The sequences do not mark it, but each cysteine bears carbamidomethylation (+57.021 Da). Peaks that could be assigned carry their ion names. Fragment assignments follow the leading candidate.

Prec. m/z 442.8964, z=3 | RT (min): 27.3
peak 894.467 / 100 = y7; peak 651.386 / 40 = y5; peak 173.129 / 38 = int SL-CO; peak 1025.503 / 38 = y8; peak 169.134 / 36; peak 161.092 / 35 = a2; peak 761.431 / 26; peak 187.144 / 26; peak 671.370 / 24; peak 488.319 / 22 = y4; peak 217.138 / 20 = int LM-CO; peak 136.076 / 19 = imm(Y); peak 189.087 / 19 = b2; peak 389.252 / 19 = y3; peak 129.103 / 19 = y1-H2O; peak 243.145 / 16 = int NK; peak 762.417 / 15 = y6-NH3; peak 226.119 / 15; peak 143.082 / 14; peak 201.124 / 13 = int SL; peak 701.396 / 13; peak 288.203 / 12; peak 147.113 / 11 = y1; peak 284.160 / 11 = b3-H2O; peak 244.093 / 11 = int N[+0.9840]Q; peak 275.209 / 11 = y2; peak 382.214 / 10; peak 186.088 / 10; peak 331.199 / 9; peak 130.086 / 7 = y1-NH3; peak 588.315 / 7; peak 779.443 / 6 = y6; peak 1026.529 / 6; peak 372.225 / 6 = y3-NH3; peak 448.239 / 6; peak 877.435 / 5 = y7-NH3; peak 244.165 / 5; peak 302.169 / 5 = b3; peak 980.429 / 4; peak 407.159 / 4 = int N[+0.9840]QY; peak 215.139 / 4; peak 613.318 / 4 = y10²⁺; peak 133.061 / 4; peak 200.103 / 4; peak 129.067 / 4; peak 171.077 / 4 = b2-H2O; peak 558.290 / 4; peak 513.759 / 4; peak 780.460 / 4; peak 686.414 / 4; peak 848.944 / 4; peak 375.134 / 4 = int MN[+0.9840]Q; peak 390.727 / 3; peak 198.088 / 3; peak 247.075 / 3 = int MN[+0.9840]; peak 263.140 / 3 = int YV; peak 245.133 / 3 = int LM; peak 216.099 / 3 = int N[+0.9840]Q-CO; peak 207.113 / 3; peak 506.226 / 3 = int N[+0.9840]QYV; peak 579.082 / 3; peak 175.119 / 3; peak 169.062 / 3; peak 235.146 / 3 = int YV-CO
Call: TSLMN[+0.9840]QYVNKK [secure, 99%]
PTMs: deamidation on N5
Chemical formula: C57H95N15O19S
Precursor error: +1.8 ppm
Explained intensity: 66%
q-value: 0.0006
Protein's organism: Homo sapiens
Order not fixed by the main ion series: none

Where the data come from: Species listed for the study: Homo sapiens and Mus musculus. The protein sample was treated with trypsin for digestion. Instrument: Q Exactive.